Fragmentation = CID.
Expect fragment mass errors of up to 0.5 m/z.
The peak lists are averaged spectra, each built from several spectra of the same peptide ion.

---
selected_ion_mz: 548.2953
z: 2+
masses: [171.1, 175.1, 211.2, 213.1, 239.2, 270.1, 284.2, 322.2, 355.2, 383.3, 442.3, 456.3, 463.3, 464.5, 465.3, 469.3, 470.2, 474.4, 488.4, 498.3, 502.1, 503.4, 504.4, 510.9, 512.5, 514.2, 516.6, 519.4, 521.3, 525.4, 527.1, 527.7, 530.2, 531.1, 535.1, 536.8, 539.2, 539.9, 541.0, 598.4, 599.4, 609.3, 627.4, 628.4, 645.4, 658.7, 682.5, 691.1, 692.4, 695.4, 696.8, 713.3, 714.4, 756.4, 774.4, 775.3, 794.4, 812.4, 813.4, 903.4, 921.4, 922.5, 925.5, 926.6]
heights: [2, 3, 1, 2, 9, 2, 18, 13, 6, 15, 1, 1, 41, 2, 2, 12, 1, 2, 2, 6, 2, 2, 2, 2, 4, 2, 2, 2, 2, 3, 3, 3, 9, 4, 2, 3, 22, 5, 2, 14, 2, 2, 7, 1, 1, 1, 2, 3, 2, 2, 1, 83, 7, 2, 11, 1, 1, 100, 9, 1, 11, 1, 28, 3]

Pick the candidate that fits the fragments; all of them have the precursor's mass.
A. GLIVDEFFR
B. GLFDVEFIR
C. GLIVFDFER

GLIVDEFFR (A).

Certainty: 0.99
Fragment assignments:
y(6): 812.4
y(5): 713.3
y(7) 2+: 463.3
y(7): 925.5
parent-H2O 2+: 539.2
b(3): 284.2
b(4): 383.3
y(4): 598.4
y(2): 322.2
y(3): 469.3
b(8): 921.4
b(7): 774.4
y(6) isotope: 813.4
y(5) isotope: 714.4
b(6): 627.4
a(4): 355.2
b(5): 498.3
y(1): 175.1
y(7) isotope: 926.6
b(2): 171.1
b(7)-H2O: 756.4
b(6)-H2O: 609.3
y(3) isotope: 470.2
b(7) isotope: 775.3
b(8) isotope: 922.5
b(6) isotope: 628.4